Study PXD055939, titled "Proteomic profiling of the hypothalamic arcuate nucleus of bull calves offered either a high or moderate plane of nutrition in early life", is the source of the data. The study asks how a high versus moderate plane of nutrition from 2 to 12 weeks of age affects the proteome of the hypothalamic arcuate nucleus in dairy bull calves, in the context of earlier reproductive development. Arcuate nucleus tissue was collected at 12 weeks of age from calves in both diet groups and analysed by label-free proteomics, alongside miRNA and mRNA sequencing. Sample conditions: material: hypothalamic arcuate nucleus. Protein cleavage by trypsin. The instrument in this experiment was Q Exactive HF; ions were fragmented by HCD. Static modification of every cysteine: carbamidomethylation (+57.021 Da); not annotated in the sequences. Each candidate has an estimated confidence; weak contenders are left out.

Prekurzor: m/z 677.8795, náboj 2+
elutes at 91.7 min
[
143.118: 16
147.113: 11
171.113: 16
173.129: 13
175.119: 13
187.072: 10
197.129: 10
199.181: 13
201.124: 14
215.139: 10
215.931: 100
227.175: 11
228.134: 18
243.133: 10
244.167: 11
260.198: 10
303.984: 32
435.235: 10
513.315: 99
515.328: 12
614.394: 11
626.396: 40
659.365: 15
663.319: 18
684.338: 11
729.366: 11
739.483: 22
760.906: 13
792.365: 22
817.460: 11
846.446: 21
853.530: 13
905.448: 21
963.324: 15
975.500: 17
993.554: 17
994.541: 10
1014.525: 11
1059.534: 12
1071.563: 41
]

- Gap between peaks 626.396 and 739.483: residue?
  The residue mass of leucine or isoleucine (L/I) is 113.084, which matches the gap of 113.087.

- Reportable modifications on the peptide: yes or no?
  Yes - deamidation on N6.

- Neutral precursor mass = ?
  Computed: 1353.744 Da. Method: (m/z − 1.00728) × 2.

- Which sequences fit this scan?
  GLLGCN(deam)IIPLQR
Estimated probability: 90%

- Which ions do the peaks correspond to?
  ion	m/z
a2	143.118
b2	171.113
y1	175.119
y4	513.315
y5	626.396
b7	729.366
y6	739.483
y9	1071.563

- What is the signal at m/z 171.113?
  m/z 171.113 is due to b2, that is, the first 2 residues (GL), charge 1+.

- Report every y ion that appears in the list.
  y1, y4, y5, y6 and y9.